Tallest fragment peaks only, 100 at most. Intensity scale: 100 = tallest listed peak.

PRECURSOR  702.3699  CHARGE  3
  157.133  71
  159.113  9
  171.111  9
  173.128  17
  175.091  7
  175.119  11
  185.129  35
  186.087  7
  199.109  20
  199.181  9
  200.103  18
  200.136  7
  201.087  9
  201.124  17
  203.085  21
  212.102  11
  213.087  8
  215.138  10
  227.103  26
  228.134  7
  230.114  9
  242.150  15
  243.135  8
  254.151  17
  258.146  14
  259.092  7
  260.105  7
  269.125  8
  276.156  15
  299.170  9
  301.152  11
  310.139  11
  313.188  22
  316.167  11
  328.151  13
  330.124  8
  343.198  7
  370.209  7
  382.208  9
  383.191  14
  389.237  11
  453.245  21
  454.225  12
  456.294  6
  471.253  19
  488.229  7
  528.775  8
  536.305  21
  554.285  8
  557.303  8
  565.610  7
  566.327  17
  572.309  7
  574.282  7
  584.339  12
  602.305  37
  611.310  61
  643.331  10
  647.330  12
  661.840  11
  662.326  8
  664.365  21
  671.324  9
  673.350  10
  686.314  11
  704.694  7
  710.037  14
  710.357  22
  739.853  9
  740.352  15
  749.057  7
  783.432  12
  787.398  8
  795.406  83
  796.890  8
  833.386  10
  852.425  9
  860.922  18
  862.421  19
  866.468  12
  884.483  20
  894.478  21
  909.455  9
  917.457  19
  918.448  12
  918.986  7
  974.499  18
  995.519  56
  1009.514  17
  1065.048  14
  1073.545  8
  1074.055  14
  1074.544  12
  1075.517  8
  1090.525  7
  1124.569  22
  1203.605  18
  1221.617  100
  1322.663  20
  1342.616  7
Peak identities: 276.156 y2; 389.237 y3; 536.305 y4; 664.365 y5; 795.406 y6; 894.478 y7; 995.519 y8; 1124.569 y9; 1221.617 y10; 611.310 y10²⁺; 1322.663 y11; 661.840 y11²⁺; 185.129 b2; 313.188 b3; 370.209 b4; 471.253 b5; 584.339 b6; 783.432 b8; 884.483 b9; 258.146 y2-H2O; 647.330 y5-NH3; 1203.605 y10-H2O; 602.305 y10-H2O²⁺; 453.245 b5-H2O; 454.225 b5-NH3; 566.327 b6-H2O; 866.468 b9-H2O; 157.133 a2; 171.111 internal TP-CO; 173.128 internal TV-CO; 186.087 internal QG; 199.109 internal TP; 200.103 internal AQ; 201.124 internal TV; 212.102 internal QT-H2O; 215.138 internal TI; 227.103 internal PE; 230.114 internal QT; 242.150 internal LQ; 243.135 internal LE; 260.105 internal MQ; 299.170 internal LQG; 301.152 internal AQT; 310.139 internal TPE-H2O; 328.151 internal TPE; 343.198 internal GTIA; 686.314 internal PETVMQ
Peptide: ALQGTIAQTPETVMQFLEK, near certain, 99%
Molecular formula: C93H153N23O30S | Calculated mass: 2104.0874 Da | Precursor error: +0.2 ppm | Explained intensity: 65% | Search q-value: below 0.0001 | Taxon: Cricetulus griseus | Precursor neutral mass: 2104.088 Da | Order taken from the database: A1-L2, A7-Q8, E18-K19

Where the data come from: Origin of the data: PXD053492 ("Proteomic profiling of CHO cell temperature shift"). Origin (species): Cricetulus griseus. Sample conditions: strain: CHO-K1 (monoclonal antibody producing); material: cells; medium: SFM-II; treatment: 37 °C (no shift). The proteins were cleaved with trypsin. Mass spectrometer: Orbitrap Eclipse. Fragmentation method: HCD.